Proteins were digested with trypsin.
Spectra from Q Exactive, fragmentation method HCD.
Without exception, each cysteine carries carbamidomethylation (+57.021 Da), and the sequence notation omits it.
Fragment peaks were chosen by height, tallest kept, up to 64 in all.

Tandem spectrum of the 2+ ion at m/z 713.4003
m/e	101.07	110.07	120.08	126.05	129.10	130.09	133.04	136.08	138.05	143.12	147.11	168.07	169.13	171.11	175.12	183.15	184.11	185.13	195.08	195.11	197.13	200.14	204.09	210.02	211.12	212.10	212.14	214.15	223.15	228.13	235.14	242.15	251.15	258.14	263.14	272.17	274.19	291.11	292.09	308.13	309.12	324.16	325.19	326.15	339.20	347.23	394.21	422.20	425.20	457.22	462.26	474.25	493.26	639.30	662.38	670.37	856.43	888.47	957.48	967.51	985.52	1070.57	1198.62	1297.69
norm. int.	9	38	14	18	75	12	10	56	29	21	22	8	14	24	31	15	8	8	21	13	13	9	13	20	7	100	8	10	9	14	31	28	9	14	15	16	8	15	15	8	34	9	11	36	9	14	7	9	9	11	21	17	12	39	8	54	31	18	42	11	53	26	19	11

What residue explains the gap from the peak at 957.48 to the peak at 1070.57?
The observed gap, 113.09, agrees with the residue mass of leucine or isoleucine (L/I), 113.08.

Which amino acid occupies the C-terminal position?
R, that is, arginine.

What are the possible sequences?
KVQLTGEPVPMAR 0.99

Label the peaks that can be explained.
[(175.12, "y1+"), (474.25, "y4+"), (670.37, "y6+"), (856.43, "y8+"), (957.48, "y9+"), (1070.57, "y10+"), (1198.62, "y11+"), (1297.69, "y12+"), (457.22, "y4-NH3+"), (339.20, "b3-NH3+"), (101.07, "imm. Q")]